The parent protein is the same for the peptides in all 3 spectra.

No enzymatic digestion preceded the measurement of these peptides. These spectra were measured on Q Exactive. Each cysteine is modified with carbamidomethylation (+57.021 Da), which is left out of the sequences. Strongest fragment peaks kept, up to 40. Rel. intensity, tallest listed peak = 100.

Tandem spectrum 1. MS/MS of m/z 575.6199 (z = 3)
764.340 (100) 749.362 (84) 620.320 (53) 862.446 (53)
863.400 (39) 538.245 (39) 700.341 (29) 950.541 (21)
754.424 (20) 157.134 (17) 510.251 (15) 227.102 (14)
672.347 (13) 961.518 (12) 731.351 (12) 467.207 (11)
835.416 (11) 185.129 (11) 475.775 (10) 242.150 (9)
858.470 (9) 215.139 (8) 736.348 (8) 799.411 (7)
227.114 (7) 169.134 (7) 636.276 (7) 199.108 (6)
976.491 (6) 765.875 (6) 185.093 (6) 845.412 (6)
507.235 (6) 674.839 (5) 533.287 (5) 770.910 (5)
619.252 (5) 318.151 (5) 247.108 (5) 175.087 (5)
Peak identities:
199.108 int PE-CO
227.102 int PE
318.151 b(5)++
467.207 b(3)
510.251 a(4)
533.287 y(4)
538.245 b(4)
620.320 y(5)
674.839 b(11)++
700.341 b(6)-CH4SO
731.351 y(6)-H2O
736.348 a(6)
749.362 y(6)
764.340 b(6)
799.411 b(7)-CH4SO
862.446 y(7)
961.518 y(8)
976.491 b(8)
Assignment: RYM[+15.9949]APEVLESRMNL
Estimated confidence: very strong, 99%

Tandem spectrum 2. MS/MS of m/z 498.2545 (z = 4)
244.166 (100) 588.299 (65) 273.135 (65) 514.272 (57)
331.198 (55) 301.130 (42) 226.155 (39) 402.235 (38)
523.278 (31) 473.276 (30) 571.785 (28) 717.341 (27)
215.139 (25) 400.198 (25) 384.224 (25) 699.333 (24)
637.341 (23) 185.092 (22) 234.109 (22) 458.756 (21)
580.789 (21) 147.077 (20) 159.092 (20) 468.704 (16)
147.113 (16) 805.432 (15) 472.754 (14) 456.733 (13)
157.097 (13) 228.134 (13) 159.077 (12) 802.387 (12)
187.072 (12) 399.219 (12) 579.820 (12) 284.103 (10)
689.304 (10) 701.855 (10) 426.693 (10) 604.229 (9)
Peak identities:
147.113 y(1)
157.097 y(3)-H2O++
159.077 int AS
185.092 a(2)
187.072 int DA
215.139 int LT
226.155 y(2)-H2O
228.134 y(5)-H2O++
244.166 y(2)
273.135 int YH-CO
301.130 int YH
331.198 y(3)
384.224 y(4)-H2O
402.235 y(4)
456.733 b(8)++
473.276 y(5)
571.785 b(10)-H2O++
580.789 b(10)++
588.299 y(6)
699.333 y(7)-H2O
701.855 b(12)++
717.341 y(7)
Assignment: DPKLTYHGFTLEDAASPK
Estimated confidence: very strong, 99%

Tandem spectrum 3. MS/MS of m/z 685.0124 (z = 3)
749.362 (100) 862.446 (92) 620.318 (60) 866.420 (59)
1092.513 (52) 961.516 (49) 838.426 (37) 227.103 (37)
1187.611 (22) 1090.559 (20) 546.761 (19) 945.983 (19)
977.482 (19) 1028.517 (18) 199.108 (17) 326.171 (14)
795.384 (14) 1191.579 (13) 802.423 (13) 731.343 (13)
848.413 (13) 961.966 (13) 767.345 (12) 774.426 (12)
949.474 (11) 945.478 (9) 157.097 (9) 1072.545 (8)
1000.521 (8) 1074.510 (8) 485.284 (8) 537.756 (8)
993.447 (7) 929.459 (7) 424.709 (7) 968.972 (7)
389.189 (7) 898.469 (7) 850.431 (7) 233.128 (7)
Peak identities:
157.097 b(2)
199.108 int PE-CO
227.103 int PE
326.171 int PEV
389.189 b(7)-H2O++
424.709 b(8)-H2O++
485.284 b(5)
537.756 b(10)-H2O++
546.761 b(10)++
620.318 y(5)
749.362 y(6)
795.384 b(7)
802.423 b(8)-CH4SO
838.426 a(8)
848.413 b(8)-H2O
862.446 y(7)
866.420 b(8)
945.478 y(17)-CH4SO++
945.983 y(17)-CH4SO++ 13C
961.516 y(8)
968.972 y(17)-NH3++
977.482 y(17)++
1028.517 b(10)-CH4SO
1072.545 y(9)-H2O
1074.510 b(10)-H2O
1090.559 y(9)
1092.513 b(10)
1187.611 y(10)
1191.579 b(11)
Assignment: VGTARYM[+15.9949]APEVLESRMNL
Estimated confidence: very strong, 99%

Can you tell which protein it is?
TGF-beta receptor type-2 (Tgfbr2, Q62312, Mus musculus).

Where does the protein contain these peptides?
DPKLTYHGFTLEDAASPK (103-120), VGTARYMAPEVLESRMNL (419-436), RYMAPEVLESRMNL (423-436).

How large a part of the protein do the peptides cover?
In residues: 36 of 567, or 6%.